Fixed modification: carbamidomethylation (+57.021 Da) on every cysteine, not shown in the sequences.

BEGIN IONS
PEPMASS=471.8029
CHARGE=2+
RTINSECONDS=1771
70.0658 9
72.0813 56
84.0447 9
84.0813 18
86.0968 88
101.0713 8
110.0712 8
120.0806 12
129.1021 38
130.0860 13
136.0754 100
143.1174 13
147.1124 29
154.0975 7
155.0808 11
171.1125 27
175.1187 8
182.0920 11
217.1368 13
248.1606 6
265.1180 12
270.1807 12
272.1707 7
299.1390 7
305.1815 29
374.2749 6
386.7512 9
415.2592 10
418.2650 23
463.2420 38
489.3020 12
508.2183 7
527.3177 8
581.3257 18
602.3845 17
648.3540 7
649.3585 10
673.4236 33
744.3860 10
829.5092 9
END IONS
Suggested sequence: LGVAIDKVK 0.99
Precursor error: +0.3 ppm
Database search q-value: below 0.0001
Protein match: Malate dehydrogenase (100119291, A0A7M7G6L7)
Organism: Nasonia vitripennis
Residues whose order the peaks leave open: K7-V8
Identified fragments: imm. V at 72.08, imm. K-NH3 at 84.08, imm. L/I at 86.10, y1-H2O at 129.10, y1-NH3 at 130.09, a2 at 143.12, y1 at 147.11, b2 at 171.11, b3 at 270.18, y3 at 374.27, y7++ at 386.75, y8++ at 415.26, y4 at 489.30, y5 at 602.38, y6 at 673.42, y8 at 829.51
Likely co-fragmented peptide: QAYYIGTK/2 at m/z 472.25, with y2 at 248.16, y3 at 305.18, y4 at 418.27, y5 at 581.33, y6 at 744.39

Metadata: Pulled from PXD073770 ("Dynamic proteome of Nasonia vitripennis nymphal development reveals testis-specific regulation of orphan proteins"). The biological source of the sample is Nasonia vitripennis. The protease used was trypsin. The mass spectrometer used for acquisition was Q Exactive HF.